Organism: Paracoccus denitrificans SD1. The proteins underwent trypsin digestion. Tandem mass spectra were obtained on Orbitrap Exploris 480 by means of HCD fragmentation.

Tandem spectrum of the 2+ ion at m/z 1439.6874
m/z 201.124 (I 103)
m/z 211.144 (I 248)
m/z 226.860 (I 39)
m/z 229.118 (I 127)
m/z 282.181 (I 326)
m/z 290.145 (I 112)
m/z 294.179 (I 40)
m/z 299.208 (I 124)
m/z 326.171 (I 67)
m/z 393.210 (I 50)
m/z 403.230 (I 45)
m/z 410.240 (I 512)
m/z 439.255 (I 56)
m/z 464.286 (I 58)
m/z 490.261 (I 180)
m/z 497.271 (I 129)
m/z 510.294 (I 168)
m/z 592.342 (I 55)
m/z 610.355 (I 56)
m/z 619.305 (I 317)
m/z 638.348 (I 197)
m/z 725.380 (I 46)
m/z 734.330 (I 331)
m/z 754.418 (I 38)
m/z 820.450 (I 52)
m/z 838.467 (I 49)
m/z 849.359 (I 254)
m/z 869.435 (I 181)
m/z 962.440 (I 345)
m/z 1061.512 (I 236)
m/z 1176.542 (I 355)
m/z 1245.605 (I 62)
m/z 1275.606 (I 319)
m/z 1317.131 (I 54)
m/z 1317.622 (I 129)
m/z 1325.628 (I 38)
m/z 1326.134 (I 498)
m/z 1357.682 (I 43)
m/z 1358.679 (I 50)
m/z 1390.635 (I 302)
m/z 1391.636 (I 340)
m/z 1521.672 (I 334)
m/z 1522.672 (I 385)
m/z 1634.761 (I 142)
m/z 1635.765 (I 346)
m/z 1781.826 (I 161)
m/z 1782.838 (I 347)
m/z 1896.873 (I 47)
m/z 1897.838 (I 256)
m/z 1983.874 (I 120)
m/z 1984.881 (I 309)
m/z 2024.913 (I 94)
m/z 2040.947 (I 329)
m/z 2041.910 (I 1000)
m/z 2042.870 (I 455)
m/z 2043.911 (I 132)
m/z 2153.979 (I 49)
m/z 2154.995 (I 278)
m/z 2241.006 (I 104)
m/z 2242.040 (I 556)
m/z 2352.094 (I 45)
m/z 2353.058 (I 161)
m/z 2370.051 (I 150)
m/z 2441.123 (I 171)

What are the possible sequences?
VEPLAQSLGSDFLMDVDVLDDESLDR - 0.99

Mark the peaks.
| m/z | ion |
|---|---|
| 201.124 | a2 |
| 211.144 | int PL |
| 229.118 | b2 |
| 282.181 | int PLA |
| 290.145 | y2 |
| 326.171 | b3 |
| 403.230 | y3 |
| 410.240 | int PLAQ |
| 439.255 | b4 |
| 490.261 | y4 |
| 497.271 | int PLAQS |
| 510.294 | b5 |
| 610.355 | a6 |
| 619.305 | y5 |
| 638.348 | b6 |
| 725.380 | b7 |
| 734.330 | y6 |
| 820.450 | b8-H2O |
| 838.467 | b8 |
| 849.359 | y7 |
| 962.440 | y8 |
| 1061.512 | y9 |
| 1176.542 | y10 |
| 1275.606 | y11 |
| 1317.131 | y24-NH3^2 |
| 1317.622 | y24-NH3^2 iso1 |
| 1325.628 | y24^2 |
| 1357.682 | b13 |
| 1358.679 | b13 iso1 |
| 1390.635 | y12 |
| 1391.636 | y12 iso1 |
| 1521.672 | y13 |
| 1522.672 | y13 iso1 |
| 1634.761 | y14 |
| 1781.826 | y15 |
| 1896.873 | y16 |
| 1983.874 | y17 |
| 2153.979 | y19 |
| 2241.006 | y20 |
| 2242.040 | b21-H2O |